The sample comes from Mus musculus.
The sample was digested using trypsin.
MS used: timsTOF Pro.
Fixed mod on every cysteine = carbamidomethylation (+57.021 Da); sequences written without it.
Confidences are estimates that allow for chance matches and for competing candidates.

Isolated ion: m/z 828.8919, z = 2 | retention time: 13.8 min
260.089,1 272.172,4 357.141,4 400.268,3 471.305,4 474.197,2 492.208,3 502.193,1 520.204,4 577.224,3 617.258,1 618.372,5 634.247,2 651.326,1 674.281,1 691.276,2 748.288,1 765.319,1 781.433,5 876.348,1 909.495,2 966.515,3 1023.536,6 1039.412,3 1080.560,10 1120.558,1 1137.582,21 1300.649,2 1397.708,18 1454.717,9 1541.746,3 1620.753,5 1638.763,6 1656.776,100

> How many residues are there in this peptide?
Number of residues: 16.

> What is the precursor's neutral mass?
It comes to 1655.769 Da, via (m/z − 1.00728) × 2.

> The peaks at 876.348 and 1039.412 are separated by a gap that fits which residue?
Difference 163.064, in line with tyrosine (Y) (residue mass 163.063).

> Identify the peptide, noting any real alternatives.
#1 (+27.99)-SSGPYGGGGQYFAKPR (very likely, 85%)

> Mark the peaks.
260.089 = b3; 272.172 = y2; 357.141 = b4; 400.268 = y3; 471.305 = y4; 492.208 = a5; 502.193 = b5-H2O; 520.204 = b5; 577.224 = b6; 618.372 = y5; 634.247 = b7; 748.288 = b9; 781.433 = y6; 876.348 = b10; 909.495 = y7; 966.515 = y8; 1023.536 = y9; 1039.412 = b11; 1080.560 = y10; 1120.558 = y11-NH3; 1137.582 = y11; 1300.649 = y12; 1397.708 = y13; 1454.717 = y14; 1541.746 = y15; 1656.776 = precursor

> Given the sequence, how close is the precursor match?
Theoretical m/z 828.8919; mass error 0.0 ppm.